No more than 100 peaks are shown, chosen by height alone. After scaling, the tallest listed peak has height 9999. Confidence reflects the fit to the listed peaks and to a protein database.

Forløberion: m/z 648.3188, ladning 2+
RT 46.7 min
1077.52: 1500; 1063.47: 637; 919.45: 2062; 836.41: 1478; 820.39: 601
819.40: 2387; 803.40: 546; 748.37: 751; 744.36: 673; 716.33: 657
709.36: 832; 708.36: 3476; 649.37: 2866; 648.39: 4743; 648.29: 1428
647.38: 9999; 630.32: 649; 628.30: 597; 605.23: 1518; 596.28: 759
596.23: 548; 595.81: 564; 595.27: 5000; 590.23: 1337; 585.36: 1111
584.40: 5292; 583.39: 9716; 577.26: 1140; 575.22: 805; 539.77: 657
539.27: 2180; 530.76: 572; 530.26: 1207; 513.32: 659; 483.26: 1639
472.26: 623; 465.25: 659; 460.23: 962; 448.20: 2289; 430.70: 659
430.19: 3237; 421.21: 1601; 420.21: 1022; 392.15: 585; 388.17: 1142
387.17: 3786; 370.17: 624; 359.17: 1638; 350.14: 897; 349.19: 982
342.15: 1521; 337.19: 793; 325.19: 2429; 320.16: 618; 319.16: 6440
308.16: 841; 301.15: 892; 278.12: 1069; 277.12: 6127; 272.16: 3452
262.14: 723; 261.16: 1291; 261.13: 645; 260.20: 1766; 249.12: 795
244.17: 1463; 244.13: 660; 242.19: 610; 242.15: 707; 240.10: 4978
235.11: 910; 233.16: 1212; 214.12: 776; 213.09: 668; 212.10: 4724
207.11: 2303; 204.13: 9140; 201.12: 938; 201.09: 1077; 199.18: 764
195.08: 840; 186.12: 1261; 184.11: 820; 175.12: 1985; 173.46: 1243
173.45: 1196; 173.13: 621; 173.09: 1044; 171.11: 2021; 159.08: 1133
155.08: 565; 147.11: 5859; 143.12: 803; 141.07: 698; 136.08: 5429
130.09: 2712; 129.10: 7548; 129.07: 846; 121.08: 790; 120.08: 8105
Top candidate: (+57.02)-IGMTQIFEDGK (0.70)
Ions assigned: 120.08 = imm F, 121.08 = imm F isotope, 129.10 = y(1)-H2O, 130.09 = y(1)-NH3, 143.12 = a(1), 147.11 = y(1), 171.11 = b(1), 186.12 = y(2)-H2O, 204.13 = y(2), 301.15 = y(3)-H2O, 319.16 = y(3), 320.16 = y(3) isotope, 359.17 = b(3), 392.15 = int FED, 430.19 = y(4)-H2O, 448.20 = y(4), 577.26 = y(5)-H2O, 595.27 = y(5), 596.28 = y(5) isotope, 708.36 = y(6), 709.36 = y(6) isotope, 819.40 = y(7)-NH3, 820.39 = y(7)-NH3 isotope, 836.41 = y(7), 919.45 = y(8)-H2O

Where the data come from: Organism(s): Fusobacterium nucleatum subsp. nucleatum ATCC 23726. The study maps transcript 5' and 3' ends in Fusobacterium nucleatum and characterises FoxJ, a sigma E-dependent small RNA. Proteomics compared cells overexpressing FoxJ from a plasmid with empty-plasmid controls, by analysis of an excised SDS gel band and by label-free total proteome analysis. Sample details: strain: ATCC 23726; material: cells; genome: NZ_CP028109.1. Protease for the digest: trypsin. Mass spectrometer: Orbitrap Fusion. Fragmentation method: HCD.